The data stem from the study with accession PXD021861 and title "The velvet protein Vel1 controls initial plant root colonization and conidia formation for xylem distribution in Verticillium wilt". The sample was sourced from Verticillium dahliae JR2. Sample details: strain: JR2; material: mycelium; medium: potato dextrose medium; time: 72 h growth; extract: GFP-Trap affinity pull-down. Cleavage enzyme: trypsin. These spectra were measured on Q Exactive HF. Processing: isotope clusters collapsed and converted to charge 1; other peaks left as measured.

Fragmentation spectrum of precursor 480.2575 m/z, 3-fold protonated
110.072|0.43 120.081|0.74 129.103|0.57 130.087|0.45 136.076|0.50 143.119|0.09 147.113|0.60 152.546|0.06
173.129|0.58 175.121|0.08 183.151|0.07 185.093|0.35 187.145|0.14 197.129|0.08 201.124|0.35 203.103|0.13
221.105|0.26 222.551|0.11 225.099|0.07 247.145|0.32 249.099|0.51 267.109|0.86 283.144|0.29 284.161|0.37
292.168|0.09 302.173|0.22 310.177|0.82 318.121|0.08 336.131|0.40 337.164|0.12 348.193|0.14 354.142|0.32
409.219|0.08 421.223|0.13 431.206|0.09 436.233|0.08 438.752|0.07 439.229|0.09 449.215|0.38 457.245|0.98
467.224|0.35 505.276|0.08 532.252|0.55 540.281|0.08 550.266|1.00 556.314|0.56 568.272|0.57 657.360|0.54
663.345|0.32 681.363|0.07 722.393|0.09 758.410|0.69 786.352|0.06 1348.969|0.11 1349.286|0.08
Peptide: EHSLTITTVFYK [0.99]
PTMs: none
Calculated monoisotopic mass: 1437.7504 Da
Precursor mass error: +0.2 ppm
Share of listed intensity explained: 84%
Bonds covered: 10 of 11
Fragment ions: 110.072 imm(H), 120.081 imm(F), 129.103 y1-H2O, 130.087 y1-NH3, 136.076 imm(Y), 147.113 y1, 173.129 internal SL-CO, 185.093 internal TT-H2O, 201.124 internal SL, 203.103 internal TT, 225.099 internal HS, 247.145 internal VF, 249.099 b2-H2O, 267.109 b2, 284.161 internal SLT-H2O, 292.168 y2-H2O, 302.173 internal SLT, 310.177 y2, 336.131 b3-H2O, 348.193 internal TVF, 354.142 b3, 439.229 a4, 449.215 b4-H2O, 457.245 y3, 467.224 b4, 540.281 a5, 550.266 b5-H2O, 556.314 y4, 568.272 b5, 657.360 y5, 663.345 b6-H2O, 681.363 b6, 758.410 y6